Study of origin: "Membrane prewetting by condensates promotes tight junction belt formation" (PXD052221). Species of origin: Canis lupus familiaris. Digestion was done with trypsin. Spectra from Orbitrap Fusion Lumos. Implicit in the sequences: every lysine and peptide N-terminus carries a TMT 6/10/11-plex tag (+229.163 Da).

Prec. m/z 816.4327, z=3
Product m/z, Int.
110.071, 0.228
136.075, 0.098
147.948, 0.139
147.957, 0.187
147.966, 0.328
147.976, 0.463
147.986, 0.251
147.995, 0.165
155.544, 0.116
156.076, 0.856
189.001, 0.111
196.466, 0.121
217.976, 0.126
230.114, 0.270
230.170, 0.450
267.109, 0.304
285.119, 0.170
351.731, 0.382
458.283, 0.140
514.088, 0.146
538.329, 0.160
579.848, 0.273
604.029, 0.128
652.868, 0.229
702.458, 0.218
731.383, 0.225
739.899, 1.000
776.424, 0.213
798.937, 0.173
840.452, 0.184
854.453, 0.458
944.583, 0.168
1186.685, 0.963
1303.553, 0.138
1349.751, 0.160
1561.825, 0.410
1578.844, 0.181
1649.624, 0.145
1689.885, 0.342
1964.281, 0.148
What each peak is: 156.076 y1, 285.119 y2, 702.458 b2, 351.731 b2^2, 944.583 b4, 1186.685 b6, 1349.751 b7, 739.899 b8^2, 854.453 b10^2, 267.109 y2-18, 731.383 b8-17^2, 1561.825 b9-18, 1689.885 b10-18, 230.114 internal TQ, 110.071 Imm-H, 136.075 Imm-Y, 230.170 tag ion
Assignment: KDIENQYETQITQIEH (high)
Mass error: +0.7 ppm | Intensity explained: 61% | Bonds covered: 8 of 15 | Protein: Keratin, type I cytoskeletal 9 (KRT9, P35527) | Protein's organism: Homo sapiens | Neutral mass: 2446.276 Da | Order taken from the database: K1-D2, I3-E4, N5-Q6, T9-Q10, I11-I14